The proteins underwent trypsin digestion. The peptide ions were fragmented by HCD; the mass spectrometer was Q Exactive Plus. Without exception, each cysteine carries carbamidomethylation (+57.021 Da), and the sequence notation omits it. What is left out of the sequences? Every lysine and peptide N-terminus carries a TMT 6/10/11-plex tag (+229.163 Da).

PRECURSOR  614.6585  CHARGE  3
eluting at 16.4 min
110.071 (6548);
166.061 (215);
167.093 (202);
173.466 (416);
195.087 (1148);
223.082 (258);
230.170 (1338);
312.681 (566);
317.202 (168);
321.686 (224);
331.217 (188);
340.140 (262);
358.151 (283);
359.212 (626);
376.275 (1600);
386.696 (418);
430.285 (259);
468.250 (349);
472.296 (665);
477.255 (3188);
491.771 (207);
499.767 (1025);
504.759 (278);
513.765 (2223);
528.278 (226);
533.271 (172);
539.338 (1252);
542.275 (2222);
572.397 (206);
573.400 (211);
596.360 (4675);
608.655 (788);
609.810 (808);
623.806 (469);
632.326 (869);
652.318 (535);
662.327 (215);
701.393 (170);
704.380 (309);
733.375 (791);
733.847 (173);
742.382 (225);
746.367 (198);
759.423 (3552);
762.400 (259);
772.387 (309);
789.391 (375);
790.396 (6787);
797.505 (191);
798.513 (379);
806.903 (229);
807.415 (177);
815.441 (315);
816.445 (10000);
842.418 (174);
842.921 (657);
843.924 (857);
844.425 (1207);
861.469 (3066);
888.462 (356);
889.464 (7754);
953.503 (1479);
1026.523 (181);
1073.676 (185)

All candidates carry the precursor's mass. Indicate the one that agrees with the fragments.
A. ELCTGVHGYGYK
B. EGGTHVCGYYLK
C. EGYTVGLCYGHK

It is A, ELCTGVHGYGYK.

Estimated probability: 0.99
Peak assignments:
mz,ion
816.445,y5
889.464,b6
790.396,b5
110.071,imm(H)
596.360,y3
759.423,y4
477.255,y6^2
861.469,a6
513.765,b7^2
542.275,b8^2
376.275,y1
953.503,y6
230.170,tag ion
539.338,y2
195.087,int. HG
632.326,b3
733.375,b4
608.655,precursor-H2O^3
472.296,b2
359.212,b1
652.318,b10^2
623.806,b9^2
772.387,b5-H2O
358.151,int. HGY
504.759,b7-H2O^2
762.400,a5
742.382,y11^2
167.093,int. HG-CO
331.217,a1
1026.523,b7
733.847,b11^2
533.271,b8-H2O^2